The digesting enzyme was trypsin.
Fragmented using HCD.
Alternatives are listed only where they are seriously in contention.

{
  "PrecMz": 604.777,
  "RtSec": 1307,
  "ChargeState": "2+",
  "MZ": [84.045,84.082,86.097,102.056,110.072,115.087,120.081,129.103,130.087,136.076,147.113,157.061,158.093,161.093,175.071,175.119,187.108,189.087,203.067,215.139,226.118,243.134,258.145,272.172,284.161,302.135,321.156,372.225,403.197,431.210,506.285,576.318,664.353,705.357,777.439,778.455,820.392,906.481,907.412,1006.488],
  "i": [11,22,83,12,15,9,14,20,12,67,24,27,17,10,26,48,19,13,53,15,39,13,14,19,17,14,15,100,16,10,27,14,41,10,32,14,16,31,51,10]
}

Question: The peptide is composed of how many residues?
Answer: It has 11 residues.

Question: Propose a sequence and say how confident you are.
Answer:
#1 SDVSDEGFPQK | firm, 99%

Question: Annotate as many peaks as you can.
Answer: 84.045 -> imm(E-H2O), 84.082 -> imm(K-NH3), 102.056 -> imm(E), 120.081 -> imm(F), 129.103 -> y1-H2O, 130.087 -> y1-NH3, 147.113 -> y1, 175.071 -> a2, 203.067 -> b2, 258.145 -> y2-NH3, 302.135 -> b3, 372.225 -> y3, 576.318 -> y5, 705.357 -> y6, 820.392 -> y7, 907.412 -> y8, 1006.488 -> y9
Likely also present: TSIELGTPHPR, 2+, precursor 604.32. Ions: 175.119 -> y1, 189.087 -> b2, 272.172 -> y2, 506.285 -> y4, 664.353 -> y6, 777.439 -> y7, 906.481 -> y8